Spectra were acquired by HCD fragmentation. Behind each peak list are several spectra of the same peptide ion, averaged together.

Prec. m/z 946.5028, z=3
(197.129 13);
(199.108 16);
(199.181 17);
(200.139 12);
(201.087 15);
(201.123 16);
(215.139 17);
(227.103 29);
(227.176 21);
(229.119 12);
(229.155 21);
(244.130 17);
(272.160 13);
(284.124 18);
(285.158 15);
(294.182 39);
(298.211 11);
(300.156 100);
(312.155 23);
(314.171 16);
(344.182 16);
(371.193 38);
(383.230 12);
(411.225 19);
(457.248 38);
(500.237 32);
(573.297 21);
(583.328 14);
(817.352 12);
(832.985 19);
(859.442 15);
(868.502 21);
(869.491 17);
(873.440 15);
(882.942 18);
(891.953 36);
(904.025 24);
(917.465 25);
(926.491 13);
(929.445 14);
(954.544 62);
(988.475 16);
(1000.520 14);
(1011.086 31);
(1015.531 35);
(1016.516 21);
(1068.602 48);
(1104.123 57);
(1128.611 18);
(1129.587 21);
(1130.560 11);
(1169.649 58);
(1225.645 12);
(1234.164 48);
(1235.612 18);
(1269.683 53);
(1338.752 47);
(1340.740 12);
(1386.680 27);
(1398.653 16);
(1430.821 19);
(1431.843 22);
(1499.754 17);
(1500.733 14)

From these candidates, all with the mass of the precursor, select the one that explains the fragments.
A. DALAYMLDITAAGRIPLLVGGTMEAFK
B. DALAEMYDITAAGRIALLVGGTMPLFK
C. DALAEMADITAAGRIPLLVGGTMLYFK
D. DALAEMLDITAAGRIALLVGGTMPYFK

C
Matched b and y fragment ions: 6 for A, 8 for B, 21 for C and 11 for D.

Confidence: 0.99
Ions assigned: 197.129: int(IT-H2O), 199.181: int(LL-CO), 201.087: int(AE), 201.123: int(DI-CO), 215.139: int(IT), 227.176: int(LL), 229.119: int(DI), 244.130: int(TAA), 272.160: a_3, 294.182: y_2, 300.156: b_3, 314.171: int(LAE), 371.193: b_4, 457.248: y_3, 500.237: b_5, 832.985: y_15++, 859.442: y_7, 868.502: y_16++, 904.025: y_17++, 954.544: y_18++, 1011.086: y_19++, 1015.531: y_9, 1068.602: y_20++, 1104.123: y_21++, 1128.611: y_10, 1169.649: y_22++, 1225.645: y_23-NH3++, 1234.164: y_23++, 1269.683: y_24++, 1338.752: y_12, 1386.680: b_14, 1499.754: b_15, 1500.733: b_15 13C